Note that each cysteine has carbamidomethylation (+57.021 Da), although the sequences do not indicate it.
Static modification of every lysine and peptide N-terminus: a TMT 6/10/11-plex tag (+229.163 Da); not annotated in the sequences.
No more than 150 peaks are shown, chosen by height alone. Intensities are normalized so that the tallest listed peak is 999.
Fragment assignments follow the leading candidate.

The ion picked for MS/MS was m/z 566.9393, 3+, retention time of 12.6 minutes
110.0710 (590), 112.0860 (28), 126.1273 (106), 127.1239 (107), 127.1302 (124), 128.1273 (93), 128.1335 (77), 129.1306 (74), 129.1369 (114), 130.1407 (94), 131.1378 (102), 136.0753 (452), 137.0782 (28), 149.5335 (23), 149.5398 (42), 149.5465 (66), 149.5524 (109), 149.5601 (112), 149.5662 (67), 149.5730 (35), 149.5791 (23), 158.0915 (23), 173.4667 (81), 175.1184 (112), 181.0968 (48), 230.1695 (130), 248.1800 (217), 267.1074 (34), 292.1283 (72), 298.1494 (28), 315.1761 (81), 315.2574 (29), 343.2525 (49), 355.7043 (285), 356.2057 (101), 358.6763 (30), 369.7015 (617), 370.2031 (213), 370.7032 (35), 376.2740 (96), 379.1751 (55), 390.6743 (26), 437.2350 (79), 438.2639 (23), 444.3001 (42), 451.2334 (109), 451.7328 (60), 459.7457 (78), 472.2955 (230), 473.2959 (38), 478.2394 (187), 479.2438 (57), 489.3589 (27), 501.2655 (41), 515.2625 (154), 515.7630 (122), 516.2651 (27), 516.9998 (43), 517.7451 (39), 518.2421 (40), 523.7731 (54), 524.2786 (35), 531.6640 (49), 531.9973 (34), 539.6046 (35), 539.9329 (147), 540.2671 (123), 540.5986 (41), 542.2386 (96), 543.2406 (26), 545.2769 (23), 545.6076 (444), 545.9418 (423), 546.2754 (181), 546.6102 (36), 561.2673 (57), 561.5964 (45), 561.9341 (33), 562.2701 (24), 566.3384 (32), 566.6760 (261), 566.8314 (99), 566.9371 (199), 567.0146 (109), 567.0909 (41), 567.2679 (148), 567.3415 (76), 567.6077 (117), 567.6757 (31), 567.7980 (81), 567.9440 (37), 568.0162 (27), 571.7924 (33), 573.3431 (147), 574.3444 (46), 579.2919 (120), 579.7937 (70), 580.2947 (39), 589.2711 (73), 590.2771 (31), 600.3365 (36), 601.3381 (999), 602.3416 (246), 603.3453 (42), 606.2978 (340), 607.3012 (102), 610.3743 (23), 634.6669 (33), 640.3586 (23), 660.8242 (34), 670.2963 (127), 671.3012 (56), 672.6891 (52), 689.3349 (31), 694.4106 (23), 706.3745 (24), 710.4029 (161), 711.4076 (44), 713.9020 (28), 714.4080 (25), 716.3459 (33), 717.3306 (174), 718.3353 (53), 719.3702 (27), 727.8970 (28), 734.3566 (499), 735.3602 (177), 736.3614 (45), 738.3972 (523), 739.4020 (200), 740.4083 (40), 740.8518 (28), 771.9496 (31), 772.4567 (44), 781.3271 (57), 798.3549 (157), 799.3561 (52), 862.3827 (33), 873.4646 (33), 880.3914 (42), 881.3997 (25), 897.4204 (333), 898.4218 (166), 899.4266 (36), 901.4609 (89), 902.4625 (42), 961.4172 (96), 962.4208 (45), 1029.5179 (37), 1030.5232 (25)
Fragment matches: y1 (175.1184), y3 (379.1751), y4 (542.2386), y5 (670.2963), y6 (798.3549), y7 (961.4172), b1 (343.2525), b2 (472.2955), b3 (601.3381), b4 (738.3972), b4^2 (369.7015), b5 (901.4609), b5^2 (451.2334), b6 (1029.5179), b6^2 (515.2625), b7^2 (579.2919), b8^2 (660.8242), b9^2 (689.3349), y1-NH3 (158.0915), y3-CH4SO (315.1761), y4-CH4SO (478.2394), y5-CH4SO (606.2978), y6-CH4SO (734.3566), y6-NH3 (781.3271), y7-CH4SO (897.4204), a1 (315.2574), a2 (444.3001), a3 (573.3431), a4 (710.4029), a5 (873.4646), precursor-CH4SO^3 (545.6076), precursor-NH3^3 (561.2673), precursor^3 (566.9371), internal EH (267.1074), internal YQ (292.1283), immonium H (110.0710), immonium R-NH3 (112.0860), immonium Y (136.0753), tag ion (230.1695), reporter ion (126.1273), reporter ion (127.1239), reporter ion (127.1302), reporter ion (128.1273), reporter ion (128.1335), reporter ion (129.1306), reporter ion (129.1369), reporter ion (130.1407), reporter ion (131.1378), immonium Y iso1 (137.0782), b4^2 iso1 (370.2031), b4^2 iso2 (370.7032), b5^2 iso1 (451.7328), b2 iso1 (473.2959), y4-CH4SO iso1 (479.2438), b6^2 iso1 (515.7630), b6^2 iso2 (516.2651), y4 iso1 (543.2406), precursor-CH4SO^3 iso1 (545.9418), precursor-CH4SO^3 iso2 (546.2754), precursor-CH4SO^3 iso3 (546.6102), precursor-NH3^3 iso1 (561.5964), precursor-NH3^3 iso2 (561.9341), precursor-NH3^3 iso3 (562.2701), precursor^3 iso1 (567.2679), precursor^3 iso2 (567.6077), precursor^3 iso3 (567.9440), a3 iso1 (574.3444), b7^2 iso1 (579.7937), b7^2 iso2 (580.2947), b3 iso1 (602.3416), b3 iso2 (603.3453), y5-CH4SO iso1 (607.3012), y5 iso1 (671.3012), a4 iso1 (711.4076), y6-CH4SO iso1 (735.3602), y6-CH4SO iso2 (736.3614), b4 iso1 (739.4020), b4 iso2 (740.4083), y6 iso1 (799.3561), y7-CH4SO iso1 (898.4218), y7-CH4SO iso2 (899.4266), b5 iso1 (902.4625), y7 iso1 (962.4208), b6 iso1 (1030.5232)
Candidates, best first: {"LEEHYQQYGM[Oxidation]R": "secure"}
Modified residues: oxidation on M10; Elemental formula: C71[13C]4H112N19[15N]O23S; Error: -4.3 ppm; Matched intensity: 74%; Backbone bonds with an ion: 10 of 10; From protein: Cleavage and polyadenylation specificity factor subunit 5 (CTHT_0025930, G0S693); Location: 59-69; Taxon: Chaetomium thermophilum; Precursor neutral mass: 1697.796 Da

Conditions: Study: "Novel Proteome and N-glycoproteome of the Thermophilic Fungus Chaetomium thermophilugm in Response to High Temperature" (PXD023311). The sample derives from Thermochaetoides thermophila. Conditions of this sample: strain: CGMCC 3.17990; material: mycelium; medium: CCM medium; time: 3 days growth; temperature: 30, 50 and 55 °C mixed in one TMT set; fraction: 12. Cleavage enzyme: trypsin. The spectra come from Q Exactive Plus, and fragmentation was by HCD.